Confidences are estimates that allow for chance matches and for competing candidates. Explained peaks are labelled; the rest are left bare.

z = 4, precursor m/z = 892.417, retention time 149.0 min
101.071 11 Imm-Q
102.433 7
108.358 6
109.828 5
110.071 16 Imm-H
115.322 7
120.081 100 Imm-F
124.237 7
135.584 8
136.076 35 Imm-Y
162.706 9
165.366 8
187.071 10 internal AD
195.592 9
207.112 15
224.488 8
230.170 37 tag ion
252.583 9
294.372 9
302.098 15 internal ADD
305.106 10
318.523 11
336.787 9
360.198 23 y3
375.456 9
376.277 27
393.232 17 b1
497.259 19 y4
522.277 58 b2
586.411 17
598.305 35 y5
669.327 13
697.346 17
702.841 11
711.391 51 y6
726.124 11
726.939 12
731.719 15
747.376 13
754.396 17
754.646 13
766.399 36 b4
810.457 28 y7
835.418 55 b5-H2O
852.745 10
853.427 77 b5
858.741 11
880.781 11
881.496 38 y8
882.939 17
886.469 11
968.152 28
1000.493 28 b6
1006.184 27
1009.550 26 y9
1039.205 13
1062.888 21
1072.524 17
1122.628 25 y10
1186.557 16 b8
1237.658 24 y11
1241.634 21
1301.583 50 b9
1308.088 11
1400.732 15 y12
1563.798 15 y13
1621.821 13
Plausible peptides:
* [TMT6plex]-YEPFSFADDIGSNNC[Carbamidomethyl]GYYDLQAVLTHQGR, probability 99%
Mods: a TMT 6/10/11-plex tag on the N-terminus and carbamidomethylation on C15
Chemical formula: C155[13C]4H229N40[15N]O51S
Matched intensity: 62%
Cleavages seen: 18 of 28
From protein: Ubiquitin carboxyl-terminal hydrolase (USP14, A0ABI7WMJ3)
Observed mass: 3565.639 Da
Stretches of unproven order: P3-F4, A7-D8, I10-G16, Q27-R29

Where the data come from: Species of origin: Felis catus. Sample details: material: kidney medulla. Proteins were subjected to digestion with trypsin. Note that the instrument was Orbitrap Fusion Lumos.